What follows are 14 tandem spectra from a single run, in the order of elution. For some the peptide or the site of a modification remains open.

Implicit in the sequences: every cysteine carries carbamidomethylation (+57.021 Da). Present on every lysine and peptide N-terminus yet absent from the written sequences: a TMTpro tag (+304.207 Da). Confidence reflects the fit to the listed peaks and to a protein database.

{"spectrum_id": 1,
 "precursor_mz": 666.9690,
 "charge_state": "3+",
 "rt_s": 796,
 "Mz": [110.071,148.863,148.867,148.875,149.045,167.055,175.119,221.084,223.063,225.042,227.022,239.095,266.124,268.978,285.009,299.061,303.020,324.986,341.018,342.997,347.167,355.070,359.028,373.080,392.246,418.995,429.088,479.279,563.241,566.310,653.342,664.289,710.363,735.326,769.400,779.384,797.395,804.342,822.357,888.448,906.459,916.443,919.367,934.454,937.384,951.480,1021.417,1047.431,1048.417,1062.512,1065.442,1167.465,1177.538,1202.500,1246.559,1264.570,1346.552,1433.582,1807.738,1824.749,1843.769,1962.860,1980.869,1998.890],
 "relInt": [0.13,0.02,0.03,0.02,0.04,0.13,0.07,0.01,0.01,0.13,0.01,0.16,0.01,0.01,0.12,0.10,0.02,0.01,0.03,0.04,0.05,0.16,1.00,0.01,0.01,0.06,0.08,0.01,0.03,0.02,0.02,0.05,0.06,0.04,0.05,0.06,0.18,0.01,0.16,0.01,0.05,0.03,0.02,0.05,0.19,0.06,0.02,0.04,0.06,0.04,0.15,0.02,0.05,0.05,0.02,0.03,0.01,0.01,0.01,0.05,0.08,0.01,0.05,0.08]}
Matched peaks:
* 175.119 = y1 +R
* 347.167 = y3 +GD
* 563.241 = y5 +SE
* 664.289 = y6 +T
* 735.326 = y7 +A
* 822.357 = y8 +S
* 937.384 = y9 +D
* 1065.442 = y10 +Q
* 1202.500 = y11 +H
* 1346.552 = y13 +GS
* 1433.582 = y14 +S
* 392.246 = b1 +S
* 479.279 = b2 +S
* 566.310 = b3 +S
* 653.342 = b4 +S
* 710.363 = b5 +G
* 797.395 = b6 +S
* 934.454 = b7 +H
* 1062.512 = b8 +Q
* 1177.538 = b9 +D
* 1264.570 = b10 +S
* 919.367 = y9-H2O
* 1047.431 = y10-H2O
* 1048.417 = y10-NH3
* 779.384 = b6-H2O
* 916.443 = b7-H2O
* 1246.559 = b10-H2O
* 1807.738 = b16-NH3
* 769.400 = a6
* 906.459 = a7
* 1998.890 = precursor
* 110.071 = imm H
Sequence: SSSSGSHQDSATSEGDR
Conf.: very strong, 99%
Close rivals: none close
Matched intensity: 42% | From protein: CDKN2A-interacting protein (Cdkn2aip, Q8BI72) | Order not shown by the fragments: S13-E14, G15-D16

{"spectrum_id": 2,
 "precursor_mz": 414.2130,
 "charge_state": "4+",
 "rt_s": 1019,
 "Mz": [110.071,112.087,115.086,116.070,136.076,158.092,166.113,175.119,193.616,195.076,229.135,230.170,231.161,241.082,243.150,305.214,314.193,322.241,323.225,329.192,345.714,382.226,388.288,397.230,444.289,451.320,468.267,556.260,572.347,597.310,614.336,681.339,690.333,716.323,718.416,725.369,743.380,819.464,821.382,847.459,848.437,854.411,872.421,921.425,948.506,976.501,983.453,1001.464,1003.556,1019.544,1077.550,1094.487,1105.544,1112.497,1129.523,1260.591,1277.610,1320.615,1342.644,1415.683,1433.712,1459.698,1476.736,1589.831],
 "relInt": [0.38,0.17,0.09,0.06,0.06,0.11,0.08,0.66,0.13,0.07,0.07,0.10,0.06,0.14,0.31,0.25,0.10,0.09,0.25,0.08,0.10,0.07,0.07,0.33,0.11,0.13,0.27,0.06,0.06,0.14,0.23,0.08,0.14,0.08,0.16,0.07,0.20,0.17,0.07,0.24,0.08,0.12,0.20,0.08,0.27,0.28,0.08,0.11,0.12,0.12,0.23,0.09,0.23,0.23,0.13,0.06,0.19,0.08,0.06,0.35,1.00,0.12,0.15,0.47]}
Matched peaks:
* 175.119 = y1 +R
* 166.113 = y2(2+) +R
* 231.161 = b1(2+) +R
* 718.416 = b3 +QE
* 847.459 = b4 +E
* 976.501 = b5 +E
* 1105.544 = b6 +E
* 158.092 = y1-NH3
* 314.193 = y2-NH3
* 614.336 = y5-CH4SO
* 743.380 = y6-CH4SO
* 872.421 = y7-CH4SO
* 1001.464 = y8-CH4SO
* 1129.523 = y9-CH4SO
* 572.347 = b2-NH3
* 819.464 = a4
* 948.506 = a5
* 1077.550 = a6
* 112.087 = imm R-NH3
* 305.214 = tag ion
Sequence: RQEEEEAM(ox)RR
Conf.: very strong, 99%
Close rivals: none close
Matched intensity: 36% | From protein: YTH domain-containing family protein 3 (Ythdf3, Q8BYK6) | Order not shown by the fragments: Q2-E3, A7-M8

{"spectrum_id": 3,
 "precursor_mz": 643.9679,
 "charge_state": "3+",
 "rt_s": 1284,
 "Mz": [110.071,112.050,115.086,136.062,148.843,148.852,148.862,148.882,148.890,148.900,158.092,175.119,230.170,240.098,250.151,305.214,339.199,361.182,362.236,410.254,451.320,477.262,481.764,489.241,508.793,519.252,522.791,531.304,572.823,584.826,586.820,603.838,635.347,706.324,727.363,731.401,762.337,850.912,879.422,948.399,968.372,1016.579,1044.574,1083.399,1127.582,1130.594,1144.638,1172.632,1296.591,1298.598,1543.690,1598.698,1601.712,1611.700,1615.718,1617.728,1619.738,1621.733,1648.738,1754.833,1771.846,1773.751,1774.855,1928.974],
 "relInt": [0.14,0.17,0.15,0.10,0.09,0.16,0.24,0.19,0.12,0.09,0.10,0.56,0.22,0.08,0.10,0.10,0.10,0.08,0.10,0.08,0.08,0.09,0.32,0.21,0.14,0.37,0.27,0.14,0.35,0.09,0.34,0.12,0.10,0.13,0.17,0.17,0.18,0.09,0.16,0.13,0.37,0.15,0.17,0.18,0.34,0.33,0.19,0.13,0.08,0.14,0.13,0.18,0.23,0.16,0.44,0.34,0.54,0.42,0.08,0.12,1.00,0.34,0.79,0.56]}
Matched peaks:
* 175.119 = y1 +R
* 519.252 = y4 +SQE
* 968.372 = y8
* 1083.399 = y9 +D
* 339.199 = b3(2+) +RSE
* 481.764 = b6(2+) +AVD
* 706.324 = b10(2+)
* 158.092 = y1-NH3
* 731.401 = b4-NH3
* 305.214 = tag ion
Sequence: RSEAVDSCSDSQER
Conf.: strong, 90%
Close rivals: none close
Matched intensity: 17% | From protein: Telomere-associated protein RIF1 (Rif1, Q6PR54) | Order not shown by the fragments: R1-E3, A4-V5, S7-D10, S11-E13

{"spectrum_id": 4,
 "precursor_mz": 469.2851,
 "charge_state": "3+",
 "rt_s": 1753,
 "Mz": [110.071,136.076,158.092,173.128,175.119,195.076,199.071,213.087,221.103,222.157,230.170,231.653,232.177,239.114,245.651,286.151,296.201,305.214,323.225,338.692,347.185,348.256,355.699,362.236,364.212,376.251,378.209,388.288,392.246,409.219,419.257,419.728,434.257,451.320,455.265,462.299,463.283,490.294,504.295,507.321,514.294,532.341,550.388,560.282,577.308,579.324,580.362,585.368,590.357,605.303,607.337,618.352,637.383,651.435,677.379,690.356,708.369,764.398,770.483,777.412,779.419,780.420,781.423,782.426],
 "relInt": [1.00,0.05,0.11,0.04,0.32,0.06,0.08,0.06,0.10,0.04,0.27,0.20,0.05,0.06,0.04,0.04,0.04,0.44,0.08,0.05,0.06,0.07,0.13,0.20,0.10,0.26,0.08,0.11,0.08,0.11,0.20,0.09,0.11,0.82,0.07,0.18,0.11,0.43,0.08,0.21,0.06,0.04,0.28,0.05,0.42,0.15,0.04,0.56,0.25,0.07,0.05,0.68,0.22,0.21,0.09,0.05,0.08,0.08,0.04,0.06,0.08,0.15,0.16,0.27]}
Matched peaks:
* 451.320 = y1 +K
* 550.388 = y2 +V
* 651.435 = y3 +T
* 376.251 = b1 +A
* 490.294 = b2 +N
* 618.352 = b3 +Q
* 378.209 = b4(2+) +H
* 770.483 = y4-H2O
* 419.728 = b5-H2O(2+)
* 348.256 = a1
* 462.299 = a2
* 590.357 = a3
* 463.283 = precursor-H2O(3+)
* 221.103 = int HT-H2O
* 239.114 = int HT
* 110.071 = imm H
* 305.214 = tag ion
Sequence: ANQHTVK
Conf.: very strong, 99%
Close rivals: none close
Matched intensity: 47% | From protein: Y+L amino acid transporter 2 (Slc7a6, Q8BGK6) | Order not shown by the fragments: none

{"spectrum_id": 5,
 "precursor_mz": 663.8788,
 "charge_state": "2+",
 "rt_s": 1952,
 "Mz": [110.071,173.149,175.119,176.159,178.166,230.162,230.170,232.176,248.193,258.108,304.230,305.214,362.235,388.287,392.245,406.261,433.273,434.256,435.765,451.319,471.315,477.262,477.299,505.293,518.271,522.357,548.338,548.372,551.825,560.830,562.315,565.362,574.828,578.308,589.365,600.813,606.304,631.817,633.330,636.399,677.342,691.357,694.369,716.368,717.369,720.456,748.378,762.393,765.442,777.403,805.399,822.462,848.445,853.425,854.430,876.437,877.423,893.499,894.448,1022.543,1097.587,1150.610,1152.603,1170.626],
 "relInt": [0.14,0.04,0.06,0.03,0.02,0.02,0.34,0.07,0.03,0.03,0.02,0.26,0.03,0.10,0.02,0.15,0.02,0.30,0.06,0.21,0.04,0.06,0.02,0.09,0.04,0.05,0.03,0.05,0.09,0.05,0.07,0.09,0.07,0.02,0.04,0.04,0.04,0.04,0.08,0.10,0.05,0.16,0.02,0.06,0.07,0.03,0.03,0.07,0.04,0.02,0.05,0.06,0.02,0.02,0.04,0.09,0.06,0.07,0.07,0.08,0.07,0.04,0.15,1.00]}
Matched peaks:
* 451.319 = y1 +K
* 565.362 = y2 +N
* 636.399 = y3 +A
* 765.442 = y4 +E
* 822.462 = y5 +G
* 893.499 = y6 +A
* 434.256 = b1 +E
* 505.293 = b2 +A
* 562.315 = b3 +G
* 691.357 = b4 +E
* 762.393 = b5 +A
* 876.437 = b6 +N
* 548.338 = y2-NH3
* 406.261 = a1
* 477.299 = a2
* 848.445 = a6
* 258.108 = int AGE
* 305.214 = tag ion
Sequence: EAGEANK
Conf.: very strong, 99%
Close rivals: none close
Matched intensity: 34% | From protein: Nucleoprotein TPR (Tpr, F6ZDS4) | Order not shown by the fragments: none

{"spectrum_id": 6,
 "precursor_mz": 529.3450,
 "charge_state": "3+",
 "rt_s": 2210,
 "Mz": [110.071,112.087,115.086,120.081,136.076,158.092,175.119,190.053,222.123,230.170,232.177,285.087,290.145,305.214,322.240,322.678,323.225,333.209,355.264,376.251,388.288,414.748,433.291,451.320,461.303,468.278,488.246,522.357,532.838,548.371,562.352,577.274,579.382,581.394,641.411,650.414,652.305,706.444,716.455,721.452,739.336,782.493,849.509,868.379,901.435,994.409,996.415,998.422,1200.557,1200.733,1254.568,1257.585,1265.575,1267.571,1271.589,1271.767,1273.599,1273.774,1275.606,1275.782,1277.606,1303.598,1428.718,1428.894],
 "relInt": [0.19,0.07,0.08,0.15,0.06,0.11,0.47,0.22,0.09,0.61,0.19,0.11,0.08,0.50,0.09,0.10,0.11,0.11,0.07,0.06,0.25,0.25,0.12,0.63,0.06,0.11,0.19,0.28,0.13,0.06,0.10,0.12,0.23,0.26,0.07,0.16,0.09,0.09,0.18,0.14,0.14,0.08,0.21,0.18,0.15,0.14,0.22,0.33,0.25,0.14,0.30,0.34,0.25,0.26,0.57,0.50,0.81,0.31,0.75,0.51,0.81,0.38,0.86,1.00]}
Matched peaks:
* 451.320 = y1 +K
* 522.357 = y2 +A
* 650.414 = y3 +Q
* 721.452 = y4 +A
* 849.509 = y6 +GA
* 433.291 = b3(2+) +KGA
* 532.838 = b5(2+) +AQ
* 305.214 = tag ion
Sequence: KGAAQAK
Conf.: strong, 90%
Close rivals: none close
Matched intensity: 13% | From protein: Nucleolin (Ncl, P09405) | Order not shown by the fragments: G2-A3

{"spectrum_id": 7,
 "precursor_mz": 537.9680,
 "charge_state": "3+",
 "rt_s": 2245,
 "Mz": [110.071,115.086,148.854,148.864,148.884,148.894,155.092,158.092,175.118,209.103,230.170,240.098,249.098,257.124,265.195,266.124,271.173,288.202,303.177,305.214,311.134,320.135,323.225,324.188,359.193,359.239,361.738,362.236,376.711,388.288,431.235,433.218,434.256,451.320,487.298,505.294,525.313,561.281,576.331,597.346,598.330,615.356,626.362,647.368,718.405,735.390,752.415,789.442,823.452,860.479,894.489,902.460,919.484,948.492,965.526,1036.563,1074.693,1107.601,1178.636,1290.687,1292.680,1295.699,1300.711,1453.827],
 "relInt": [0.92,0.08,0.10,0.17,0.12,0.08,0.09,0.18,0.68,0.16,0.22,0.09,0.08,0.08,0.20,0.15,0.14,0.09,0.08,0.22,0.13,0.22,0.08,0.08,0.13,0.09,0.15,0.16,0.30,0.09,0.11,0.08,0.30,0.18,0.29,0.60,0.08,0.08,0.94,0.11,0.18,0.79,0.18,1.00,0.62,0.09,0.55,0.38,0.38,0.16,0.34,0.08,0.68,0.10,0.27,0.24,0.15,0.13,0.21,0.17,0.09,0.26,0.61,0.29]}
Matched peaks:
* 175.118 = y1 +R
* 288.202 = y2 +L
* 359.239 = y3 +A
* 487.298 = y4 +Q
* 615.356 = y5 +Q
* 752.415 = y6 +H
* 376.711 = y6(2+)
* 823.452 = y7 +A
* 894.489 = y8 +A
* 965.526 = y9 +A
* 1036.563 = y10 +A
* 1107.601 = y11 +A
* 1178.636 = y12 +A
* 434.256 = b1 +E
* 505.294 = b2 +A
* 576.331 = b3 +A
* 647.368 = b4 +A
* 718.405 = b5 +A
* 789.442 = b6 +A
* 860.479 = b7 +A
* 158.092 = y1-NH3
* 271.173 = y2-NH3
* 598.330 = y5-NH3
* 735.390 = y6-NH3
* 948.492 = y9-NH3
* 209.103 = int AH
* 257.124 = int QQ
* 266.124 = int HQ
* 110.071 = imm H
* 305.214 = tag ion
Sequence: EAAAAAAHQQALR
Conf.: very strong, 99%
Close rivals: none close
Matched intensity: 66% | From protein: Mitotic deacetylase associated SANT domain protein (Mideas, E9Q2I4) | Order not shown by the fragments: none

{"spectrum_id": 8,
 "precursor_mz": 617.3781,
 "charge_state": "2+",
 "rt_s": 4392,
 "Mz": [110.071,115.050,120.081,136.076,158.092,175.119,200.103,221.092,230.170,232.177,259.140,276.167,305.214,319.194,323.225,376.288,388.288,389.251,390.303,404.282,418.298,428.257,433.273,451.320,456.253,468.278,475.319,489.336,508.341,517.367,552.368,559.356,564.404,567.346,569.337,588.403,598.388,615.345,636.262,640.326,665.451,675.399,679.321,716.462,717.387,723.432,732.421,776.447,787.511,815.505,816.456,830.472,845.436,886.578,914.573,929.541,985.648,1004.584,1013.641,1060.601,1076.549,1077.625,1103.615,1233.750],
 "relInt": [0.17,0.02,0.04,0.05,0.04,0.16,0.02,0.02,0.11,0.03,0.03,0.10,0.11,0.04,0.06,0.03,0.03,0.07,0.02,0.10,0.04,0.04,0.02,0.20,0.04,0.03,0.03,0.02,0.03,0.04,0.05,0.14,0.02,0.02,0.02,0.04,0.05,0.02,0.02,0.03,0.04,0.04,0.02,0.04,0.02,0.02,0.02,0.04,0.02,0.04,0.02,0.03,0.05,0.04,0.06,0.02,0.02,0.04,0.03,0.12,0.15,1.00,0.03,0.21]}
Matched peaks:
* 175.119 = y1 +R
* 559.356 = y5
* 816.456 = y8 +AAD
* 418.298 = b1 +L
* 489.336 = b2 +A
* 675.399 = b4 +AD
* 776.447 = b5 +T
* 158.092 = y1-NH3
* 390.303 = a1
* 1233.750 = precursor
* 305.214 = tag ion
Sequence: LAADTLAVR
Conf.: moderate, 80%
Close rivals: none close
Probably mixed in: VIAQLETR, charge 2, m/z 617.38; its peaks: y2 276.167, b2 517.367, b3 588.403, b4 716.462, y6 717.387, y7 830.472

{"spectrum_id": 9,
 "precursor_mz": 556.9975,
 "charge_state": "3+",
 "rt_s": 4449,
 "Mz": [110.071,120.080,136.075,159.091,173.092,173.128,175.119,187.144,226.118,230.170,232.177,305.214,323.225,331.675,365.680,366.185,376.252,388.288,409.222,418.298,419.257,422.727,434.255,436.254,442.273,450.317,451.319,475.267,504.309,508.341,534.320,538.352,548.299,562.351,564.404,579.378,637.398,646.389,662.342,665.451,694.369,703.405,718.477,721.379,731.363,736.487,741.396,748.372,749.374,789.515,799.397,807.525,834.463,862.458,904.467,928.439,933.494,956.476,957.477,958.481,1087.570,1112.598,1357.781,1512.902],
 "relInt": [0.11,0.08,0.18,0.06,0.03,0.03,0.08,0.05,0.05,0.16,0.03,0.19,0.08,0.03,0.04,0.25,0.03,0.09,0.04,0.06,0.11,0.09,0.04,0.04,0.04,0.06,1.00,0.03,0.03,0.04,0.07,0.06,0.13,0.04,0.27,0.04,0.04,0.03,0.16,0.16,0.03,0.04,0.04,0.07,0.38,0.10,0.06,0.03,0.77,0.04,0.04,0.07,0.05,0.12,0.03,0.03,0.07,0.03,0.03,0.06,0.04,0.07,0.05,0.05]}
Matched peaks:
* 451.319 = y1 +K
* 564.404 = y2 +L
* 665.451 = y3 +T
* 736.487 = y4 +A
* 807.525 = y5 +A
* 419.257 = b1 +N
* 548.299 = b2 +E
* 662.342 = b3 +N
* 749.374 = b4 +S
* 862.458 = b5 +L
* 933.494 = b6 +A
* 718.477 = y4-H2O
* 789.515 = y5-H2O
* 731.363 = b4-H2O
* 1087.570 = b8-H2O
* 721.379 = a4
* 834.463 = a5
* 173.092 = int AT
* 305.214 = tag ion
Sequence: NENSLAATLK
Conf.: very strong, 99%
Close rivals: none close
Matched intensity: 59% | From protein: Vacuolar ATPase assembly integral membrane protein Vma21 (Vma21, Q78T54) | Order not shown by the fragments: none

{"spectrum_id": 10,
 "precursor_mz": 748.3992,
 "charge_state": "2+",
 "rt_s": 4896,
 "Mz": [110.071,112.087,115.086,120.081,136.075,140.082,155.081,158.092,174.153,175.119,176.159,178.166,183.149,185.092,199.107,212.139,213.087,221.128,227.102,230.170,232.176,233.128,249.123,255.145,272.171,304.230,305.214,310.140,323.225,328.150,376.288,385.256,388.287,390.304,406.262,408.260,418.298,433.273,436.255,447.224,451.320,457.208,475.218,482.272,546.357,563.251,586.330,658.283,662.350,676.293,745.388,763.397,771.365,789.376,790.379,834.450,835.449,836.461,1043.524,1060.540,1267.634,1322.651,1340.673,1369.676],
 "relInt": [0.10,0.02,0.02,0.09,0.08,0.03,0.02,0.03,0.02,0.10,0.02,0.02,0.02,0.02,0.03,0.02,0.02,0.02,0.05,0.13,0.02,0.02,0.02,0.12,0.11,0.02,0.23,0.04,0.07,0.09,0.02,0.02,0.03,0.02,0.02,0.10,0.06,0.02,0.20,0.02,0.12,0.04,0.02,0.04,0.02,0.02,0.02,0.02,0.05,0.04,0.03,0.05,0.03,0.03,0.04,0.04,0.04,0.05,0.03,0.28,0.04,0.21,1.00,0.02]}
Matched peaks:
* 175.119 = y1 +R
* 272.171 = y2 +P
* 385.256 = y3 +L
* 586.330 = y5 +SN
* 834.450 = y7 +TF
* 1060.540 = y9 +PE
* 436.255 = b1 +M
* 662.350 = b3 +PE
* 763.397 = b4 +T
* 158.092 = y1-NH3
* 255.145 = y2-NH3
* 482.272 = y4-NH3
* 1043.524 = y9-NH3
* 745.388 = b4-H2O
* 408.260 = a1
* 310.140 = int PET-H2O
* 328.150 = int PET
* 475.218 = int PETF
* 676.293 = int PETFSN
* 112.087 = imm R-NH3
* 120.081 = imm F
* 305.214 = tag ion
Sequence: MPETFSNLPR
Conf.: very strong, 99%
Close rivals: none close
Matched intensity: 40% | From protein: NEDD4 family-interacting protein 1 (Ndfip1, Q8R0W6) | Order not shown by the fragments: P2-E3, S6-N7

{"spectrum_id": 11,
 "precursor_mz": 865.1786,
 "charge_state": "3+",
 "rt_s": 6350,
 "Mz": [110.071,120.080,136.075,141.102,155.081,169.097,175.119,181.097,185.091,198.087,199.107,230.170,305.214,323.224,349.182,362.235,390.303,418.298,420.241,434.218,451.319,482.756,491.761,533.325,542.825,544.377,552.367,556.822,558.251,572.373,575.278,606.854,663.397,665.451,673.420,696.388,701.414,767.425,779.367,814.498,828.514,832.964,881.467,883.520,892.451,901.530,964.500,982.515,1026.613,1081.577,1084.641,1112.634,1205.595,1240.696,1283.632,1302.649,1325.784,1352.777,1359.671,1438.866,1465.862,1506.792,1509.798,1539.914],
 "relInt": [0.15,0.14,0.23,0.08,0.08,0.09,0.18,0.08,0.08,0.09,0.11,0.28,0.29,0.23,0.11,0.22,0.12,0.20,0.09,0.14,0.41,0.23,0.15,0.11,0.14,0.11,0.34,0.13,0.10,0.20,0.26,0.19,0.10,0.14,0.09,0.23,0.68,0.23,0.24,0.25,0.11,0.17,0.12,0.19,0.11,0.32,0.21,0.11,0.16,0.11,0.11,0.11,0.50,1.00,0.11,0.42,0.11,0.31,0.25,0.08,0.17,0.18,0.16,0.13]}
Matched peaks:
* 451.319 = y1 +K
* 552.367 = y2 +T
* 665.451 = y3 +I
* 828.514 = y4 +Y
* 1026.613 = y6 +PT
* 1112.634 = b7
* 556.822 = b7(2+)
* 1240.696 = b8 +Q
* 1084.641 = a7
* 136.075 = imm Y
* 305.214 = tag ion
Sequence: RQPESPLQLLTPTYITK
Conf.: strong, 90%
Close rivals: none close
Matched intensity: 24% | From protein: Sentrin-specific protease 8 (Senp8, Q9D2Z4) | Order not shown by the fragments: R1-L7, L9-T11, P12-T13
Probably mixed in: GPLELSPAYGPPGSALGFPESSR, charge 3, m/z 864.12; its peaks: y1 175.119, y3 349.182, b3 572.373, y5 575.278, b4 701.414, y7 779.367, b5 814.498, y8 892.451, b6 901.530

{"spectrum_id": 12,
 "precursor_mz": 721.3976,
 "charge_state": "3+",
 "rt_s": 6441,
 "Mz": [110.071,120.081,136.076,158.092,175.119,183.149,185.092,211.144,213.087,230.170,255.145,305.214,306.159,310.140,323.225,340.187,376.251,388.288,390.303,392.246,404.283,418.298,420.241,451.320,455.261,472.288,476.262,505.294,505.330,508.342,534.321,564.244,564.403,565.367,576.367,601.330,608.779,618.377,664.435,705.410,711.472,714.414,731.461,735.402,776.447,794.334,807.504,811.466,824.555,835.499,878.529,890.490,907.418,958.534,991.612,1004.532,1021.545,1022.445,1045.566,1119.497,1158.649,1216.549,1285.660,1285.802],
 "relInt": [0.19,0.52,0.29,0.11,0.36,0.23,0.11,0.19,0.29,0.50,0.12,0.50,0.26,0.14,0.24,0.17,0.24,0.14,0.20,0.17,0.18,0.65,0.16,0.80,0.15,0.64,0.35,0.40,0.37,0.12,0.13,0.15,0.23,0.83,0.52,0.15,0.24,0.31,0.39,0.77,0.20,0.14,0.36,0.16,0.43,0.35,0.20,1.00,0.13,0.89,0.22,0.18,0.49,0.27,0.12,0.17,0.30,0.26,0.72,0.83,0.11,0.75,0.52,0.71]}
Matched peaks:
* 175.119 = y1 +R
* 472.288 = y4 +PLS
* 601.330 = y5 +E
* 714.414 = y6 +L
* 811.466 = y7 +P
* 958.534 = y8 +F
* 1045.566 = y9 +S
* 1158.649 = y10 +L
* 392.246 = b1 +S
* 505.330 = b2 +L
* 576.367 = b3 +A
* 705.410 = b4 +E
* 776.447 = b5 +A
* 890.490 = b6 +N
* 1004.532 = b7 +N
* 158.092 = y1-NH3
* 455.261 = y4-NH3
* 340.187 = int PLE
* 120.081 = imm F
* 305.214 = tag ion
Sequence: SLAEANNLSFPLEPLSR
Conf.: very strong, 99%
Close rivals: none close
Matched intensity: 34% | From protein: Cyclin-Y (Ccny, Q8BGU5) | Order not shown by the fragments: P14-S16
Probably mixed in: LFVGNLPPDITEEEMR, charge 3, m/z 722.05; its peaks: y2 306.159, y4 564.244, b2 565.367, b3 664.435, y6 794.334, b5 835.499, y7 907.418, y8 1022.445, y9 1119.497, y10 1216.549

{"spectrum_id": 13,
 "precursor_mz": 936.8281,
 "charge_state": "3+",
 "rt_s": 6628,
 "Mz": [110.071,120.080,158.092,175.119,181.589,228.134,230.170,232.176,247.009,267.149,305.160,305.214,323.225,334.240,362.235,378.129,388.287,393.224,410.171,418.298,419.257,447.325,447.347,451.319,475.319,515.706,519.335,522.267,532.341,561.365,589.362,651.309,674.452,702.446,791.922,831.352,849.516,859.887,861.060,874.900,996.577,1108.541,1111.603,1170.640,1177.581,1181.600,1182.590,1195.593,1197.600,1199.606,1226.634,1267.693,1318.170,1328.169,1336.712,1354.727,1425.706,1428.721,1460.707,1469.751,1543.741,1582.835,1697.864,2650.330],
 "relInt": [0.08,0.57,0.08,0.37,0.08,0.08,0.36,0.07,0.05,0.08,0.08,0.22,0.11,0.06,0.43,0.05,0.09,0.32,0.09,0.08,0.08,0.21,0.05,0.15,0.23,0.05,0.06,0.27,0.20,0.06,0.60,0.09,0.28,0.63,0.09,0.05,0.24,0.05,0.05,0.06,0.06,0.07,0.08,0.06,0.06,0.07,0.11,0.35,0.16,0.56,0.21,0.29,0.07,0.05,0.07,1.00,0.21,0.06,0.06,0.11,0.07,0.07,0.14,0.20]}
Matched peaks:
* 175.119 = y1 +R
* 393.224 = y3 +AF
* 522.267 = y4 +E
* 651.309 = y5 +E
* 1170.640 = y7 +SK
* 1267.693 = y8 +P
* 1354.727 = y9 +S
* 1469.751 = y10 +D
* 1582.835 = y11 +L
* 791.922 = y11(2+)
* 1697.864 = y12 +D
* 362.235 = b1 +G
* 475.319 = b2 +I
* 532.341 = b3 +G
* 589.362 = b4 +G
* 702.446 = b5 +I
* 849.516 = b6 +F
* 996.577 = b7 +F
* 1111.603 = b8 +D
* 1226.634 = b9 +D
* 158.092 = y1-NH3
* 305.160 = y2-NH3
* 1336.712 = y9-H2O
* 334.240 = a1
* 447.325 = a2
* 561.365 = a4
* 674.452 = a5
* 228.134 = int IGG
* 378.129 = int FDD
* 410.171 = int FFD
* 120.080 = imm F
* 305.214 = tag ion
Sequence: GIGGIFFDDLDSPSKEEAFR
Conf.: very strong, 99%
Close rivals: none close
Matched intensity: 67% | From protein: Oxygen-dependent coproporphyrinogen-III oxidase, mitochondrial (Cpox, P36552) | Order not shown by the fragments: S14-K15, A18-F19

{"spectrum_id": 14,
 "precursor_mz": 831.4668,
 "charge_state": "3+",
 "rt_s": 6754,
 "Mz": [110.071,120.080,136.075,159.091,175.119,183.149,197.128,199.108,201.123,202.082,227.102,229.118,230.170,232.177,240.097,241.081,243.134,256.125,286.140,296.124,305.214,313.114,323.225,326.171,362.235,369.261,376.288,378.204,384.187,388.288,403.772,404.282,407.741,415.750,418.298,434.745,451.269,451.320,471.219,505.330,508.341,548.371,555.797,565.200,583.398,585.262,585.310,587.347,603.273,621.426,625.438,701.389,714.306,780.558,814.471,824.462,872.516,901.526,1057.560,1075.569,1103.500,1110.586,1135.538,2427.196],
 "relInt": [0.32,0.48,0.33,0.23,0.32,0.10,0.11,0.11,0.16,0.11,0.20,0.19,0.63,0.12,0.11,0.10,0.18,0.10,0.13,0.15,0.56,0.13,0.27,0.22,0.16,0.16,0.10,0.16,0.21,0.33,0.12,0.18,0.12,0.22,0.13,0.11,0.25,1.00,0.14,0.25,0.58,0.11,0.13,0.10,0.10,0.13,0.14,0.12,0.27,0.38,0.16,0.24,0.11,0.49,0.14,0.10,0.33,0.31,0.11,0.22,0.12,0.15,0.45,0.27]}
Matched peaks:
* 451.320 = y1 +K
* 508.341 = y2 +G
* 621.426 = y3 +L
* 362.235 = b1 +G
* 587.347 = b4 +PGA
* 701.389 = b6 +GG
* 814.471 = b7 +L
* 1075.569 = b10 +SSS
* 1057.560 = b10-H2O
* 305.214 = tag ion
Sequence: GPGAGGLSSSPSEILQELGK
Conf.: strong, 90%
Close rivals: none close
Matched intensity: 25% | From protein: Glutaminase kidney isoform, mitochondrial (Gls, D3Z7P3) | Order not shown by the fragments: P2-A4, P11-E17

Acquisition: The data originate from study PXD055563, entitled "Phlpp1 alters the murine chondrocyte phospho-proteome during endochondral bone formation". The sample material stems from Mus musculus. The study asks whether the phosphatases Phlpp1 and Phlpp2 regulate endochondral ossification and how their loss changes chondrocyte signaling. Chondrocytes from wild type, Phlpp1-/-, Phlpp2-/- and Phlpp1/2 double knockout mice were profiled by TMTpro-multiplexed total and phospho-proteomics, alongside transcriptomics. Sample details: material: chondrocytes; extract: total protein (unenriched); fraction: 06. Proteolysis was carried out with trypsin. The measurements were made on Orbitrap Fusion Lumos.